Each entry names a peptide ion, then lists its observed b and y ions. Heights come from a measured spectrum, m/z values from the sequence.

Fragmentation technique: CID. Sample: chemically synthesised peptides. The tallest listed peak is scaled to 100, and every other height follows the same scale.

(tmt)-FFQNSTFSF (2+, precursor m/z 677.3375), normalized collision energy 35
253.118 ... 40 [y2]
377.239 ... 4 [b1]
400.187 ... 15 [y3]
501.234 ... 12 [y4]
524.307 ... 8 [b2]
588.266 ... 4 [y5]
652.366 ... 8 [b3]
702.309 ... 6 [y6]
766.409 ... 8 [b4]
830.368 ... 4 [y7]
853.441 ... 17 [b5]
954.488 ... 38 [b6]
977.436 ... 2 [y8]
1101.557 ... 100 [b7]
1188.589 ... 6 [b8]

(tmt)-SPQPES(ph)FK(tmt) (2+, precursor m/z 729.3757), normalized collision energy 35
317.202 ... 64 [b1]
376.276 ... 91 [y1]
410.196 ... 6 [y4++]
414.255 ... 18 [b2]
458.723 ... 68 [y5++]
522.752 ... 24 [y6++]
523.344 ... 100 [y2]
542.314 ... 99 [b3]
571.278 ... 64 [y7++]
639.366 ... 16 [b4]
690.343 ... 42 [y3]
768.409 ... 24 [b5]
819.385 ... 34 [y4]
916.438 ... 60 [y5]
935.407 ... 1 [b6]
1044.496 ... 60 [y6]
1082.476 ... 8 [b7]
1141.549 ... 34 [y7]

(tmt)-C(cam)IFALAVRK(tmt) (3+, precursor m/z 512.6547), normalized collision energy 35
188.642 ... 7 [y1++]
316.226 ... 5 [y3++]
351.745 ... 7 [y4++]
376.276 ... 83 [y1]
390.201 ... 26 [b1]
408.287 ... 7 [y5++]
443.805 ... 10 [y6++]
503.285 ... 29 [b2]
517.340 ... 5 [y7++]
532.377 ... 2 [y2]
573.882 ... 76 [y8++]
580.844 ... 45 [b8++]
631.445 ... 5 [y3]
650.353 ... 31 [b3]
702.482 ... 10 [y4]
721.390 ... 100 [b4]
815.566 ... 5 [y5]
834.474 ... 36 [b5]
886.604 ... 2 [y6]
905.512 ... 29 [b6]
1004.580 ... 7 [b7]
1033.672 ... 5 [y7]

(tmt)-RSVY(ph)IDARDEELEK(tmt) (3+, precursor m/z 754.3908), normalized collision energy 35
376.276 ... 8 [y1]
386.271 ... 2 [b1]
473.303 ... 2 [b2]
505.318 ... 4 [y2]
522.260 ... 2 [b6++]
572.372 ... 2 [b3]
574.311 ... 3 [y7++]
609.830 ... 100 [y8++]
618.402 ... 7 [y3]
635.829 ... 3 [b8++]
667.344 ... 1 [y9++]
693.342 ... 11 [b9++]
723.885 ... 7 [y10++]
747.445 ... 3 [y4]
815.401 ... 1 [b4]
822.385 ... 4 [b11++]
845.400 ... 1 [y11++]
876.488 ... 6 [y5]
878.927 ... 2 [b12++]
894.935 ... 4 [y12++]
928.485 ... 2 [b5]
938.451 ... 10 [y13++]
943.448 ... 4 [b13++]
991.515 ... 3 [y6]
1043.512 ... 55 [b6]
1114.550 ... 1 [b7]

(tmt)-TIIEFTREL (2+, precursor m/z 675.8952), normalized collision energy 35
259.650 ... 3 [y4++]
331.218 ... 29 [b1]
417.246 ... 7 [y3]
444.302 ... 41 [b2]
518.293 ... 9 [y4]
545.827 ... 61 [b7++]
557.386 ... 48 [b3]
610.348 ... 42 [b8++]
665.362 ... 50 [y5]
686.429 ... 100 [b4]
794.404 ... 33 [y6]
833.497 ... 40 [b5]
907.488 ... 52 [y7]
934.545 ... 22 [b6]
1020.572 ... 42 [y8]

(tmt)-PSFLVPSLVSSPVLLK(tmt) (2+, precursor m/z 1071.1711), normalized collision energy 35
376.276 ... 8 [y1]
414.255 ... 6 [b2]
489.360 ... 7 [y2]
561.323 ... 28 [b3]
602.444 ... 10 [y3]
674.407 ... 59 [b4]
773.476 ... 74 [b5]
798.565 ... 18 [y5]
885.597 ... 8 [y6]
957.561 ... 5 [b7]
972.629 ... 15 [y7]
1070.645 ... 2 [b8]
1071.698 ... 4 [y8]
1169.713 ... 10 [b9]
1184.782 ... 3 [y9]
1256.745 ... 5 [b10]
1271.814 ... 3 [y10]
1343.777 ... 7 [b11]
1368.866 ... 100 [y11]
1467.935 ... 15 [y12]
1539.898 ... 5 [b13]
1581.019 ... 6 [y13]
1652.982 ... 4 [b14]
1728.087 ... 2 [y14]
1766.067 ... 5 [b15]

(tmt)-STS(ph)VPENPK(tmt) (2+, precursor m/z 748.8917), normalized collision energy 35
317.202 ... 3 [b1]
376.276 ... 6 [y1]
418.250 ... 7 [b2]
473.328 ... 34 [y2]
540.270 ... 1 [y7++]
585.248 ... 5 [b3]
587.371 ... 31 [y3]
684.317 ... 5 [b4]
716.414 ... 6 [y4]
813.467 ... 100 [y5]
910.412 ... 6 [b6]
912.535 ... 28 [y6]
1024.455 ... 13 [b7]
1079.534 ... 2 [y7]

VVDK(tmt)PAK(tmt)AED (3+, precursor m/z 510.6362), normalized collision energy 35
199.144 ... 9 [b2]
263.087 ... 6 [y2]
314.171 ... 8 [b3]
334.124 ... 5 [y3]
336.218 ... 37 [b4++]
346.195 ... 2 [y4++]
381.713 ... 4 [y5++]
384.744 ... 7 [b5++]
420.263 ... 13 [b6++]
430.240 ... 100 [y6++]
598.892 ... 28 [b7++]
608.869 ... 21 [y7++]
634.411 ... 25 [b8++]
666.382 ... 53 [y8++]
671.429 ... 47 [b4]
691.382 ... 11 [y4]
698.932 ... 10 [b9++]
715.916 ... 2 [y9++]
762.419 ... 5 [y5]
859.472 ... 37 [y6]

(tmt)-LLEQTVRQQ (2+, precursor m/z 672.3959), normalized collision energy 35
275.135 ... 1 [y2]
316.180 ... 7 [y5++]
343.254 ... 80 [b1]
380.209 ... 2 [y6++]
431.236 ... 13 [y3]
444.730 ... 3 [y7++]
456.338 ... 34 [b2]
501.272 ... 3 [y8++]
530.305 ... 23 [y4]
535.332 ... 96 [b7++]
585.381 ... 100 [b3]
599.361 ... 80 [b8++]
631.352 ... 19 [y5]
713.440 ... 23 [b4]
759.411 ... 52 [y6]
814.487 ... 29 [b5]
888.453 ... 48 [y7]
913.556 ... 32 [b6]
1001.537 ... 97 [y8]
1069.657 ... 6 [b7]
1197.715 ... 2 [b8]

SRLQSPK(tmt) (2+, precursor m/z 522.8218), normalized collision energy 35
244.140 ... 16 [b2]
344.713 ... 1 [y4++]
357.224 ... 10 [b3]
376.276 ... 28 [y1]
401.255 ... 2 [y5++]
473.328 ... 100 [y2]
479.306 ... 13 [y6++]
485.283 ... 13 [b4]
560.361 ... 50 [y3]
572.315 ... 11 [b5]
669.368 ... 5 [b6]
688.419 ... 24 [y4]
801.503 ... 38 [y5]

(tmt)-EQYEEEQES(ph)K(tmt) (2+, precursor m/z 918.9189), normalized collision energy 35
359.213 ... 49 [b1]
376.276 ... 100 [y1]
465.213 ... 1 [y5++]
487.271 ... 39 [b2]
529.734 ... 10 [y6++]
543.274 ... 28 [y2]
594.255 ... 2 [y7++]
650.335 ... 47 [b3]
672.317 ... 9 [y3]
675.787 ... 11 [y8++]
739.816 ... 7 [y9++]
779.377 ... 100 [b4]
800.375 ... 6 [y4]
908.420 ... 37 [b5]
929.418 ... 2 [y5]
1037.463 ... 96 [b6]
1058.460 ... 11 [y6]
1165.521 ... 47 [b7]
1187.503 ... 5 [y7]
1294.564 ... 86 [b8]
1350.566 ... 16 [y8]
1461.562 ... 21 [b9]
1478.625 ... 2 [y9]

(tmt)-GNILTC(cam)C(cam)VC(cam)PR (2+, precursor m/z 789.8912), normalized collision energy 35
272.172 ... 10 [y2]
287.192 ... 11 [b1]
401.235 ... 48 [b2]
426.170 ... 1 [y6++]
432.202 ... 14 [y3]
476.694 ... 1 [y7++]
514.319 ... 66 [b3]
531.271 ... 11 [y4]
589.778 ... 3 [y9++]
627.403 ... 74 [b4]
646.799 ... 1 [y10++]
691.301 ... 18 [y5]
728.450 ... 42 [b5]
851.332 ... 42 [y6]
888.481 ... 15 [b6]
952.380 ... 93 [y7]
1048.512 ... 32 [b7]
1065.464 ... 100 [y8]
1147.580 ... 43 [b8]
1178.548 ... 29 [y9]
1292.591 ... 16 [y10]
1307.611 ... 47 [b9]
1404.664 ... 7 [b10]

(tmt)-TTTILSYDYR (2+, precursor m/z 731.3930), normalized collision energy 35
331.218 ... 3 [b1]
338.182 ... 77 [y2]
432.266 ... 2 [b2]
515.764 ... 1 [y8++]
533.313 ... 6 [b3]
616.273 ... 2 [y4]
646.397 ... 14 [b4]
703.305 ... 11 [y5]
759.481 ... 14 [b5]
816.389 ... 7 [y6]
846.513 ... 8 [b6]
929.473 ... 3 [y7]
1009.577 ... 2 [b7]
1030.520 ... 4 [y8]
1124.604 ... 100 [b8]
1131.568 ... 5 [y9]
1287.667 ... 3 [b9]